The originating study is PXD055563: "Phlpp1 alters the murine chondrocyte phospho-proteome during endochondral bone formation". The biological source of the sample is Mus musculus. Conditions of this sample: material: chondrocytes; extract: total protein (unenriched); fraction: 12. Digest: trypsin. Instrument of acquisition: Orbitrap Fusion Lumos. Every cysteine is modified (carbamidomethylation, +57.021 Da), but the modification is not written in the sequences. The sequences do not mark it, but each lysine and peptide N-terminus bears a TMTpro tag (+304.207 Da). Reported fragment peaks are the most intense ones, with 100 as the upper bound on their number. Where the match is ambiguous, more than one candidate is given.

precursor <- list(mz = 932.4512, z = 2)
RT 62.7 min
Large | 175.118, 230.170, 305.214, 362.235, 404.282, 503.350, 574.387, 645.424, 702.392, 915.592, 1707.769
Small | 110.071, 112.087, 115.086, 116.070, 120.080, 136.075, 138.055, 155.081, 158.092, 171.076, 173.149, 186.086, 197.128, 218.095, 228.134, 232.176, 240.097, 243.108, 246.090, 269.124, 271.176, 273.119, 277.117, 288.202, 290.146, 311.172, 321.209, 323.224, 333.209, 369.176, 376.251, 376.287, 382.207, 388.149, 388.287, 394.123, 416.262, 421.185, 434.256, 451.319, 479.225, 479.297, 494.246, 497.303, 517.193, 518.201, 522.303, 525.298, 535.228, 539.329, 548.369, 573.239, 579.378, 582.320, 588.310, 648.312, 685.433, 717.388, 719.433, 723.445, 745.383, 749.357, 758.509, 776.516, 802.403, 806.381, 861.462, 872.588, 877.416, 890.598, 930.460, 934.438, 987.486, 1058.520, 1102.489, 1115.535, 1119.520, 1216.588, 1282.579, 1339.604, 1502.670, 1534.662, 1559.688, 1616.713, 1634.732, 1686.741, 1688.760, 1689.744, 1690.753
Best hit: GYGYGQGAGTLNMDR
Posterior probability: 99%
Other contenders: none
PTMs: only the fixed ones | Formula: C73[13C]7H123N21[15N]2O26S | Theoretical neutral mass: 1862.8906 Da | Error: -1.5 ppm | Matched intensity: 36% | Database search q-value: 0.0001
Assigned peaks:
y1 175.118
y2 290.146
y3 421.185
y4 535.228
y5 648.312
y6 749.357
y7 806.381
y8 877.416
y9 934.438
y11 1119.520
y12 1282.579
y13 1339.604
y14 1502.670
b1 362.235
b2 525.298
b3 582.320
b4 745.383
b5 802.403
b6 930.460
b7 987.486
b8 1058.520
b9 1115.535
b10 1216.588
y1-17 158.092
y2-17 273.119
y4-17 518.201
y11-17 1102.489
a2 497.303
a4 717.388
GAG internal 186.086
GQG internal 243.108
imm. R-17 112.087
imm. Y 136.075
tag ion 305.214